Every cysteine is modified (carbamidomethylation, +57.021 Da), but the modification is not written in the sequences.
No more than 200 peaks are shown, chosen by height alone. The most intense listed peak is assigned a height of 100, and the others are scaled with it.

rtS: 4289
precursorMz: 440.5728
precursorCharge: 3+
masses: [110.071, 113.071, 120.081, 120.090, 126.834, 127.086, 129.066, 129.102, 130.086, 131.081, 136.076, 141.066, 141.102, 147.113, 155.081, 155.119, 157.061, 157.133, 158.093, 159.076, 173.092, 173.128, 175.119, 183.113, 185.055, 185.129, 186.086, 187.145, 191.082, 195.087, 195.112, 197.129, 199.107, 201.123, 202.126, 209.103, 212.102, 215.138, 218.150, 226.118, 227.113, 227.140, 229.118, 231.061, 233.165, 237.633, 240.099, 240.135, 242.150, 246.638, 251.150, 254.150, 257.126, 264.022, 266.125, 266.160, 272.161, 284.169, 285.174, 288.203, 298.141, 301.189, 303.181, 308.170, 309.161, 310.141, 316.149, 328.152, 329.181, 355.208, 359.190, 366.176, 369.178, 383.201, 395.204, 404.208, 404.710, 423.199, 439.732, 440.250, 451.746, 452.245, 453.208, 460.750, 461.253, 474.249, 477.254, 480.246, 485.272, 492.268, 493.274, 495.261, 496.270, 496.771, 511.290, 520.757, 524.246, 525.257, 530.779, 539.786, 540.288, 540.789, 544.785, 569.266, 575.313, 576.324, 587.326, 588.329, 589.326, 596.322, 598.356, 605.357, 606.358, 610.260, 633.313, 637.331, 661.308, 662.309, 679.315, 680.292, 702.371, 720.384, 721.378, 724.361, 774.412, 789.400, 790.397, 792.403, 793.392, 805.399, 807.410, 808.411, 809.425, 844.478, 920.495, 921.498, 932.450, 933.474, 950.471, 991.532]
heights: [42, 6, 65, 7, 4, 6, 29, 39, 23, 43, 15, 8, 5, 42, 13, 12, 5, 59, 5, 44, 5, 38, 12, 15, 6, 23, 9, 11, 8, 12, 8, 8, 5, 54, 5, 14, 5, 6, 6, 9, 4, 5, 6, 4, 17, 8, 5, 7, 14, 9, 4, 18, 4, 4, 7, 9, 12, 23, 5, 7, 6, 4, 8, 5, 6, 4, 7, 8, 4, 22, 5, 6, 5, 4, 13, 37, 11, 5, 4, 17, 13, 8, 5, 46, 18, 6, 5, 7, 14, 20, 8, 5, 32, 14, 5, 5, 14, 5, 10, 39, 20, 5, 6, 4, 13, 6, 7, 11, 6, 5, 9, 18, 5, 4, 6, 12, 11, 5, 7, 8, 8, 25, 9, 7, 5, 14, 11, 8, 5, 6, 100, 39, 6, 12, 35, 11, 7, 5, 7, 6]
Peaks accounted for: 147.113 [y1], 284.169 [y2], 355.208 [y3], 492.268 [y4], 246.638 [y4 2+], 605.357 [y5], 303.181 [y5 2+], 720.384 [y6], 807.410 [y7], 404.208 [y7 2+], 920.495 [y8], 460.750 [y8 2+], 991.532 [y9], 496.270 [y9 2+], 539.786 [y10 2+], 596.322 [y11 2+], 129.066 [b2], 242.150 [b3], 329.181 [b4], 129.102 [y1-H2O], 130.086 [y1-NH3], 266.160 [y2-H2O], 588.329 [y5-NH3], 702.371 [y6-H2O], 789.400 [y7-H2O], 395.204 [y7-H2O 2+], 451.746 [y8-H2O 2+], 530.779 [y10-H2O 2+], 587.326 [y11-H2O 2+], 474.249 [b10-H2O 2+], 301.189 [a4], 131.081 [int(SA-CO)], 141.066 [int(SA-H2O)], 157.133 [int(AL-CO)], 159.076 [int(SA)], 173.128 [int(LS-CO)], 183.113 [int(LS-H2O)], 185.129 [int(AL)], 201.123 [int(LS)], 209.103 [int(HA)], 229.118 [int(DL)], 251.150 [int(LH)], 254.150 [int(ALS-H2O)], 272.161 [int(ALS)], 298.141 [int(LSD-H2O)], 316.149 [int(LSD)], 359.190 [int(SALS)], 366.176 [int(DLH)], 453.208 [int(SDLH)], 110.071 [immonium H], 202.126 [int(LS) isotope], 285.174 [y2 isotope], 404.710 [y7 2+ isotope], 452.245 [y8-H2O 2+ isotope], 461.253 [y8 2+ isotope], 493.274 [y4 isotope], 496.771 [y9 2+ isotope], 540.288 [y10 2+ isotope], 540.789 [y10 2+ 2nd isotope], 606.358 [y5 isotope], 790.397 [y7-H2O isotope], 808.411 [y7 isotope], 921.498 [y8 isotope]
Match: GALSALSDLHAHK
Estimated probability: 99%
Other candidates: none
Modified residues: none
Molecular formula: C57H94N18O18
Error: -2.1 ppm
Bonds covered: 11 of 12
Residues whose order the peaks leave open: G1-A2

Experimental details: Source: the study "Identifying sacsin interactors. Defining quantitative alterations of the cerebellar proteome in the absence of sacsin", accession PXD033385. Species in the dataset: Homo sapiens and Mus musculus. Recorded for this sample: strain: C57BL/6; material: cerebellum; genotype: wild type; extract: whole tissue lysate (8 M urea); method: Orbitrap Exploris 480. Peptides were produced with trypsin as the protease. Ions fragmented via HCD.